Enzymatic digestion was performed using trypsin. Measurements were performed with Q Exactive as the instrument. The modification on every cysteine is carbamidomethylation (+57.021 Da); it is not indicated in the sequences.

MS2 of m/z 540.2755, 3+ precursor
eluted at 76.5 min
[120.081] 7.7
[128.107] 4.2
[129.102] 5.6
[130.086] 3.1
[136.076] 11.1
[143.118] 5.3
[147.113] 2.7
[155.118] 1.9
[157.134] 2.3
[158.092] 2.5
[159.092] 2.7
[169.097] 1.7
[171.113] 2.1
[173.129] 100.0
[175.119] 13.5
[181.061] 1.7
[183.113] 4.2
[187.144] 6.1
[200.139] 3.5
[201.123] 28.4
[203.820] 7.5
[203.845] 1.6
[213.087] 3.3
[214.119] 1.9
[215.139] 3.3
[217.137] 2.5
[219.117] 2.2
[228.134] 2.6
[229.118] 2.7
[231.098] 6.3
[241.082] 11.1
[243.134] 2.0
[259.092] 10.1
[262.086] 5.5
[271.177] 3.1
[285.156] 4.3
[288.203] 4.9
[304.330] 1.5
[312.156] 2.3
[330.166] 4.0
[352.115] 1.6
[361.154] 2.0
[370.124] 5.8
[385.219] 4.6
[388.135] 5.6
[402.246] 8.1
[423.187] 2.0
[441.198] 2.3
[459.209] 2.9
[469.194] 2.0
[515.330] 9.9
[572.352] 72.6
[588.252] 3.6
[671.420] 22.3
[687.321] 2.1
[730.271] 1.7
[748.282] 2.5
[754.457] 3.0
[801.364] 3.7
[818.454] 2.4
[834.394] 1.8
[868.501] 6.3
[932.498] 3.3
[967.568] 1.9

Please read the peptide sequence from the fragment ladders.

The precursor at m/z 540.2755, charge 3+, has a neutral mass of 1617.805 Da.

From the C-terminus, the y series, with water plus one proton (19.018) as its origin:
y1 175.119: +156.101 = R
y2 288.203: +113.084 = L/I
y3 402.246: +114.043 = N
y4 515.330: +113.084 = L/I
y5 572.352: +57.022 = G
y6 671.420: +99.068 = V
y7 818.454: +147.034 = M(+15.99)
y8 932.498: +114.044 = N
Last y -> MH+ (whole peptide): 686.31 = an unassigned stretch

Here is the b series, read from the N-terminus and starting from a proton (1.007):
b2 201.123: +200.116 = possibly L/I + S, or T + V
b3 330.166: +129.043 = E
b4 459.209: +129.043 = E
b5 588.252: +129.043 = E
b6 687.321: +99.069 = V
b7 801.364: +114.043 = N

Putting the steps together: [200.116 Da]EEEVNM[+15.9949]VGLNLR. This is not a full sequence. Mass does not tell L from I, so L stands for either.

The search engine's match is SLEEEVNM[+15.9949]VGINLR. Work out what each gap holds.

SL weighs 200.116, for the gap of 200.116.
Whole peptide: calculated 1617.803 Da, measured 1617.805.

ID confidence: near certain, 99%
Interpreted peaks: a2 173.129, y5 572.352, b2 201.123, y6 671.420, y1 175.119, internal EE-H2O 241.082, internal EE 259.092, y4 515.330, y3 402.246, y8-CH4SO 868.501, internal EE-CO 231.098, internal EEE-H2O 370.124, internal EEE 388.135, internal NM[+15.9949] 262.086, internal GI-CO 143.118, y2 288.203, y3-NH3 385.219, internal GIN 285.156, b2-H2O 183.113, b3 330.166, b7 801.364, b5 588.252, internal IN-CO 200.139, internal LE-CO 215.139, y8 932.498, y2-NH3 271.177, y7-CH4SO 754.457, b4 459.209, internal EV 229.118, internal IN 228.134, y1-NH3 158.092, y7 818.454, b4-H2O 441.198, b3-H2O 312.156, b6 687.321, internal GI 171.113, internal LE 243.134, internal VNM[+15.9949] 361.154, internal VN 214.119, y9-CH4SO 967.568